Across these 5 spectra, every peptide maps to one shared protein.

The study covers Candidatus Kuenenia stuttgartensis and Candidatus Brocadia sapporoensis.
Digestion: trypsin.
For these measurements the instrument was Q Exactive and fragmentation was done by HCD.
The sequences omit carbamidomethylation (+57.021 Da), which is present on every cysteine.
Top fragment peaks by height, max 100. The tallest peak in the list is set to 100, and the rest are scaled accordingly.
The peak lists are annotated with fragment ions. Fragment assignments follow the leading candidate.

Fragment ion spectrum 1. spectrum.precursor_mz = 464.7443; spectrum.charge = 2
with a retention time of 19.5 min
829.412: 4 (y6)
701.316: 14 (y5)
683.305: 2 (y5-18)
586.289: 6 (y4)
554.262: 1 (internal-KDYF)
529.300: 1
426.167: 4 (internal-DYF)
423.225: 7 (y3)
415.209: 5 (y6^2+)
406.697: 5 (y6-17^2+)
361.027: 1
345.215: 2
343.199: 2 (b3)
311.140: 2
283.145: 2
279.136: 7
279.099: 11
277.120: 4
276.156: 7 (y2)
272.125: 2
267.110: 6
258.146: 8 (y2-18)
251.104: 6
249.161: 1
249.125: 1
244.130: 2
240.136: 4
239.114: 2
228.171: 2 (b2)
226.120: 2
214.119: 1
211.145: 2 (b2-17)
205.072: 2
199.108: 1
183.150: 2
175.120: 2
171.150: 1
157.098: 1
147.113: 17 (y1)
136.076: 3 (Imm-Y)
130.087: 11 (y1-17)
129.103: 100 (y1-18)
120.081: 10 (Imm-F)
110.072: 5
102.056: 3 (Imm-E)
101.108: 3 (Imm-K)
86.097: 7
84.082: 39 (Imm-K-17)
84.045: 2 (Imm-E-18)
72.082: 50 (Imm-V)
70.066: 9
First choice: VKDYFEK (99%)

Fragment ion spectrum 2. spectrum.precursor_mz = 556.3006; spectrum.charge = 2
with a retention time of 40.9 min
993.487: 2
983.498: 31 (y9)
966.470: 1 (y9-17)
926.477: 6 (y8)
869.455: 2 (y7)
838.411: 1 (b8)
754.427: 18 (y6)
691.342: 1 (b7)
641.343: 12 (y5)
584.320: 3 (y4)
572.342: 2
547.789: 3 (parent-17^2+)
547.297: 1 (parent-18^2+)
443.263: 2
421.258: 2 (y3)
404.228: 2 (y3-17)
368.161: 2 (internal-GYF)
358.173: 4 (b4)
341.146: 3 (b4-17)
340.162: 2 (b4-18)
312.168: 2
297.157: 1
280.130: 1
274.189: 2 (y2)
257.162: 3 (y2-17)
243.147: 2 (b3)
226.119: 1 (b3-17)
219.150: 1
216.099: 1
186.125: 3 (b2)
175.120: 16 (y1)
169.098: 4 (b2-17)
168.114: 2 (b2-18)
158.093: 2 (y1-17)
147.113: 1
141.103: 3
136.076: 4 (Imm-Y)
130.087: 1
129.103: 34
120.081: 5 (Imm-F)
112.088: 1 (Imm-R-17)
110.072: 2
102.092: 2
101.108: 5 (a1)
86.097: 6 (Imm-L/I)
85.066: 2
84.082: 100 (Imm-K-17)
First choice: KGGDLGYFVR (99%)

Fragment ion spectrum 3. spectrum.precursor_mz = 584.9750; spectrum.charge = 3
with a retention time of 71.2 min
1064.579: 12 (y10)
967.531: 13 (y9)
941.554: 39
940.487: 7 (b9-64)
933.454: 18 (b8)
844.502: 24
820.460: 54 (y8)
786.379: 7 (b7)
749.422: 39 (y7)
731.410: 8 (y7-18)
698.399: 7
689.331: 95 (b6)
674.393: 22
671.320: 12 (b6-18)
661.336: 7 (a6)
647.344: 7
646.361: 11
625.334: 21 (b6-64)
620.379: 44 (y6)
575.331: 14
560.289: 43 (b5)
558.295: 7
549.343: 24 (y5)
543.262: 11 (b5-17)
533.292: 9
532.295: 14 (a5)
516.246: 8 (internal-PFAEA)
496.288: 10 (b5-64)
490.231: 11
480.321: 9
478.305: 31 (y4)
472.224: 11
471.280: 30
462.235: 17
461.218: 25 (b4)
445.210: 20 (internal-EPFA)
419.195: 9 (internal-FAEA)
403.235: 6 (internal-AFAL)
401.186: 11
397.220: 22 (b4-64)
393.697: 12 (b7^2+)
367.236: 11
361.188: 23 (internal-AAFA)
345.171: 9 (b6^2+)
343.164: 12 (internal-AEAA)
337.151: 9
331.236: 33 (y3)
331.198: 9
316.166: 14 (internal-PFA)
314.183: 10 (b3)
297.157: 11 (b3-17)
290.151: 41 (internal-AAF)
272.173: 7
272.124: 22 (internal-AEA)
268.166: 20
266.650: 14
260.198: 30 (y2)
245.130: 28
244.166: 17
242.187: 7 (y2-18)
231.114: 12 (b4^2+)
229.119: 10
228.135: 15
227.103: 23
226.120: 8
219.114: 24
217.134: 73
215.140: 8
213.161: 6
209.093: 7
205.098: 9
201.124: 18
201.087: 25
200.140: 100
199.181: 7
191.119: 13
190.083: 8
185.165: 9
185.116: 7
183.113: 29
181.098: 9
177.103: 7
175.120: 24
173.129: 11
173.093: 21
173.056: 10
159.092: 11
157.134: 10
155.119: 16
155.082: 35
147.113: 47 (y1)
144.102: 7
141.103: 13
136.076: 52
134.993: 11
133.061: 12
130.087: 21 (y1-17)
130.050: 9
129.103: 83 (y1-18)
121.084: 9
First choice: KGQM(ox)VEPFAEAAFALK (99%)

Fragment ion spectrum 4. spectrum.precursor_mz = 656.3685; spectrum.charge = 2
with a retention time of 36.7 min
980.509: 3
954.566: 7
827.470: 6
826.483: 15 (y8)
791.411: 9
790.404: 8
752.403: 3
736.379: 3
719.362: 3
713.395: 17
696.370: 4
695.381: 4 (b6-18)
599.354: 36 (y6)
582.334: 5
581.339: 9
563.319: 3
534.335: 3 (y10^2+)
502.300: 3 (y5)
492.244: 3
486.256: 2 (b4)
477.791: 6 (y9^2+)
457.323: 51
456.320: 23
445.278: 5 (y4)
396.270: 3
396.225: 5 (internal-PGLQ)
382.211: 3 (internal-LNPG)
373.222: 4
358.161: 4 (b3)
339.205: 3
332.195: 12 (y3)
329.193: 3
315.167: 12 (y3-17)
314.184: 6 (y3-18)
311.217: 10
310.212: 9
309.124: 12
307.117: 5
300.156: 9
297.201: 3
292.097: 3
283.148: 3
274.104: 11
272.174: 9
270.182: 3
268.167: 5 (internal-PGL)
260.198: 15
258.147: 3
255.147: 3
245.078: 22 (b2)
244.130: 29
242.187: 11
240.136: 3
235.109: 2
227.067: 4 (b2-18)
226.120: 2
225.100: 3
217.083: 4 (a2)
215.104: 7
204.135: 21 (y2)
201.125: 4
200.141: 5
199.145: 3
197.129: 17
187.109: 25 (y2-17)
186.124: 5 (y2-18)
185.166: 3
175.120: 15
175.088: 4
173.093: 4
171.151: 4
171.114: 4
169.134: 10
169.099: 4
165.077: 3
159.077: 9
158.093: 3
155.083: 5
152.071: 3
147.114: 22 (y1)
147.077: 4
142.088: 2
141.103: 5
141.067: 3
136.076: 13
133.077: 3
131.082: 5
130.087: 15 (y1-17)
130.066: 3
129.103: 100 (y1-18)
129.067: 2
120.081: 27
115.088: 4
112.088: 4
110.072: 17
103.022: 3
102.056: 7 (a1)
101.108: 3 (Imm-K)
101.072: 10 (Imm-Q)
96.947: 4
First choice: EDIKLNPGLQGK (99%)

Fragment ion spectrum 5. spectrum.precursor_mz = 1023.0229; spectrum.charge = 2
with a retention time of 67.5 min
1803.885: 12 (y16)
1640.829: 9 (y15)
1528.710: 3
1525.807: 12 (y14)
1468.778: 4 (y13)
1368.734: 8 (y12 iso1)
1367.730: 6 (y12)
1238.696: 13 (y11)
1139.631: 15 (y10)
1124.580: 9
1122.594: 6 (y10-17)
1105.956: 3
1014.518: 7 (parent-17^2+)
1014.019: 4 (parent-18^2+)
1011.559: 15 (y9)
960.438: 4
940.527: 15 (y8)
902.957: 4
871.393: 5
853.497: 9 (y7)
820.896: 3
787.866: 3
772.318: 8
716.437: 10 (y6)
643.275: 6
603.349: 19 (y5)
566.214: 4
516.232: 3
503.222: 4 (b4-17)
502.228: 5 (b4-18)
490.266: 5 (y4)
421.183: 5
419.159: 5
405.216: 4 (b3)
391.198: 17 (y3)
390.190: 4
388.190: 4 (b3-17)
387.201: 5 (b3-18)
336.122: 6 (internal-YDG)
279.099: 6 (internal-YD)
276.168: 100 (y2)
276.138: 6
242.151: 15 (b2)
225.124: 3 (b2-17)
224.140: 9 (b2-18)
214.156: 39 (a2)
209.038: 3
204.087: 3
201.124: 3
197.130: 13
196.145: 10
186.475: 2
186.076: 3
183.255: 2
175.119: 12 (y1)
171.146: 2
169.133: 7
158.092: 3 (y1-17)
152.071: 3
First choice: QIYDGTEVQASHILVDTR (99%)

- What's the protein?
  peptidylprolyl isomerase (surA, Q1PW67, Kuenenia stuttgartiensis).

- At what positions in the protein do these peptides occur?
  EDIKLNPGLQGK (126-137), VKDYFEK (176-182), QIYDGTEVQASHILVDTR (185-202), KGGDLGYFVR (246-255), KGQMVEPFAEAAFALK (256-271).

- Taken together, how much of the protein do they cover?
  19%, that is 63 of 333 residues.